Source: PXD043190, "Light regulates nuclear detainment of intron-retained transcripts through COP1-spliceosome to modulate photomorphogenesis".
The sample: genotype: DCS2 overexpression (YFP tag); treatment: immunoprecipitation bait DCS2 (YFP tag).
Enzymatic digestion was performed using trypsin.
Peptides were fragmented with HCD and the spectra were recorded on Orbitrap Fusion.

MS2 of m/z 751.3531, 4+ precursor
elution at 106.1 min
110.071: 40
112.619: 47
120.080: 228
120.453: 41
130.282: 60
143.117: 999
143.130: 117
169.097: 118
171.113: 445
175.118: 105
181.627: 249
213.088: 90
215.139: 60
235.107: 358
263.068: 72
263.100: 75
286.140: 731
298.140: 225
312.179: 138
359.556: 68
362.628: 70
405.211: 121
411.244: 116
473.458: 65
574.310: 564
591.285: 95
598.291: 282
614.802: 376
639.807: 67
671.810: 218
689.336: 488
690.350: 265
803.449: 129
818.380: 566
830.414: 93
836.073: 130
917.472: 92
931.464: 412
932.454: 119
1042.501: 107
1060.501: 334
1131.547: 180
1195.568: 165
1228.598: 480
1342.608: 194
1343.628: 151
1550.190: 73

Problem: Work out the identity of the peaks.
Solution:
175.12	y1+ +R
312.18	y2+ +H
411.24	y3+ +V
574.31	y4+ +Y
689.34	y5+ +N[+0.9840]
818.38	y6+ +E
931.46	y7+ +I
1060.50	y8+ +E
1131.55	y9+ +A
1228.60	y10+ +P
614.80	y10++
171.11	b2+ +GL
286.14	b3+ +D
1042.50	y8-H2O+
143.12	a2+
169.10	internal PA
213.09	internal PD
263.07	internal DM[+15.9949]
298.14	internal PAE
591.29	internal PDIQH
110.07	imm. H
120.08	imm. F

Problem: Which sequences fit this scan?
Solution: GLDFPDIQHVINYDM[+15.9949]PAEIEN[+0.9840]YVHR (prob. 0.98)

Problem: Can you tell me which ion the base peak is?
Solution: Peak m/z 143.117 -> a2+: the first 2 residues (GL), charge 1+, minus CO.